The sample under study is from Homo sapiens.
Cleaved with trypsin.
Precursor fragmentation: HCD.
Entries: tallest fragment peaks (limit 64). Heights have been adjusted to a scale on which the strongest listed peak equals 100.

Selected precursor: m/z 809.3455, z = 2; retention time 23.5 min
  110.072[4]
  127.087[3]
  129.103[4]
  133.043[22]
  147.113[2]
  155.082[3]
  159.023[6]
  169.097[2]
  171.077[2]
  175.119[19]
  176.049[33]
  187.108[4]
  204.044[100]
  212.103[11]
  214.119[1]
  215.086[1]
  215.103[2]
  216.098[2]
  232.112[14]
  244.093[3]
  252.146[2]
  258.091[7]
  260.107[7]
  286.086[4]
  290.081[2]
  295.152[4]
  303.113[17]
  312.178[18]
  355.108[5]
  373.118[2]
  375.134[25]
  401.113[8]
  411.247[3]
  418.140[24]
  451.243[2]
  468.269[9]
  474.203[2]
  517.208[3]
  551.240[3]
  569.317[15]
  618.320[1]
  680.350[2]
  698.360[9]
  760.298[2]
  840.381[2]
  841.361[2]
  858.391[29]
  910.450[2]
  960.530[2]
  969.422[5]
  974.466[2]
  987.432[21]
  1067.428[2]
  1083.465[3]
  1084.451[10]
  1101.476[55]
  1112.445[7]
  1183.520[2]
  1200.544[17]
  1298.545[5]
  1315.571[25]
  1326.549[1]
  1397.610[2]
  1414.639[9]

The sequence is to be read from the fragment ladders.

Precursor neutral mass is 1616.676 Da (m/z 809.3455, charge state 2+).

Take water plus a proton (19.018) as the start and read the y series from the C-terminus:
y1 175.119: +156.101 = R
y2 312.178: +137.059 = H
y3 411.247: +99.069 = V
y4 468.269: +57.022 = G
y5 569.317: +101.048 = T
y6 698.360: +129.043 = E
y7 858.391: +160.031 = C(+57.02)
y8 987.432: +129.041 = E
y9 1101.476: +114.044 = N
y10 1200.544: +99.068 = V
y11 1315.571: +115.027 = D
y12 1414.639: +99.068 = V
How far from the last y ion to MH+? 203.04 = C(+57.02) with the terminal +43.01

b series from the N-terminal end, starting value H+ (1.007):
b1 204.044: +203.037 = C(+57.02) with the terminal +43.01
b2 303.113: +99.069 = V
b3 418.140: +115.027 = D
b4 517.208: +99.068 = V
b6 760.298: +243.090 = a mass that would fit D + Q, or E + N, or G + W

The matched peptide is (+43.01)-C(+57.02)VDVNEC(+57.02)ETGVHR, calculated mass 1616.667 Da.

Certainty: near certain, 99%
Fragment matches: 175.119 is y1; 312.178 is y2; 411.247 is y3; 468.269 is y4; 569.317 is y5; 698.360 is y6; 858.391 is y7; 987.432 is y8; 1101.476 is y9; 551.240 is y9++; 1200.544 is y10; 1315.571 is y11; 1414.639 is y12; 204.044 is b1; 303.113 is b2; 418.140 is b3; 517.208 is b4; 760.298 is b6; 295.152 is y2-NH3; 451.243 is y4-NH3; 680.350 is y6-H2O; 840.381 is y7-H2O; 841.361 is y7-NH3; 969.422 is y8-H2O; 1083.465 is y9-H2O; 1084.451 is y9-NH3; 1183.520 is y10-NH3; 1298.545 is y11-NH3; 1397.610 is y12-NH3; 176.049 is a1; 187.108 is internal VD-CO; 214.119 is internal VN; 215.103 is internal VD; 216.098 is internal NE-CO; 244.093 is internal NE; 290.081 is internal EC(+57.02); 110.072 is H immonium; 133.043 is C(cam) immonium